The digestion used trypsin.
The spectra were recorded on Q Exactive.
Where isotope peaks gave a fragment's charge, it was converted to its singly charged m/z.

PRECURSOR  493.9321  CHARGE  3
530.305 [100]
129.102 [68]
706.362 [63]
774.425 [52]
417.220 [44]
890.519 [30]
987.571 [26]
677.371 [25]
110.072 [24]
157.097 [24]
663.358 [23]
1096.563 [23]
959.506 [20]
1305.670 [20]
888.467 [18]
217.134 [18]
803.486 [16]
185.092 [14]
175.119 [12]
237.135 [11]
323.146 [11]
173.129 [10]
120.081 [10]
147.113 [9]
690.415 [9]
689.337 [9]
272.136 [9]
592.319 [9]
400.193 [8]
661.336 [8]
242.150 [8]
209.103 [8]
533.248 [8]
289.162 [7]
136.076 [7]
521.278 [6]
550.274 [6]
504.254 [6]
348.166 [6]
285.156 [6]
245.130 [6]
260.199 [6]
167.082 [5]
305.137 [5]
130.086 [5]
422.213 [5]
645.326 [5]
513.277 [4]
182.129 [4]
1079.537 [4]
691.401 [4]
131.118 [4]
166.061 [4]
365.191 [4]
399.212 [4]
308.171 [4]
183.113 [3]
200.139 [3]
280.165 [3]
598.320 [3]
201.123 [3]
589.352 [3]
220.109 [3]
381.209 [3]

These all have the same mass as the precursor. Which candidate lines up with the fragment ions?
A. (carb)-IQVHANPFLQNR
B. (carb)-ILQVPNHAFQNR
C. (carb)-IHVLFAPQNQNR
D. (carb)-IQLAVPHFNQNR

Candidate A, (carb)-IQVHANPFLQNR.

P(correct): 0.90
Peak annotations: immonium H = 110.072; immonium F = 120.081; a(1) = 129.102; b(1) = 157.097; y(1) = 175.119; internal-HA = 209.103; internal-PF-CO = 217.134; internal-VH = 237.135; internal-LQ = 242.150; internal-PF = 245.130; y(2)-NH3 = 272.136; b(2) = 285.156; y(2) = 289.162; internal-VHA = 308.171; internal-HAN = 323.146; internal-QVH = 365.191; y(3)-H2O = 399.212; y(3)-NH3 = 400.193; y(3) = 417.220; internal-VHAN = 422.213; b(4)-NH3 = 504.254; y(4)-NH3 = 513.277; b(4) = 521.278; y(4) = 530.305; b(5) = 592.319; y(10)++ = 598.320; y(5) = 677.371; b(6)-NH3 = 689.337; b(6) = 706.362; y(6) = 774.425; y(7) = 888.467; y(8) = 959.506; y(9)-NH3 = 1079.537; y(9) = 1096.563; b(11) = 1305.670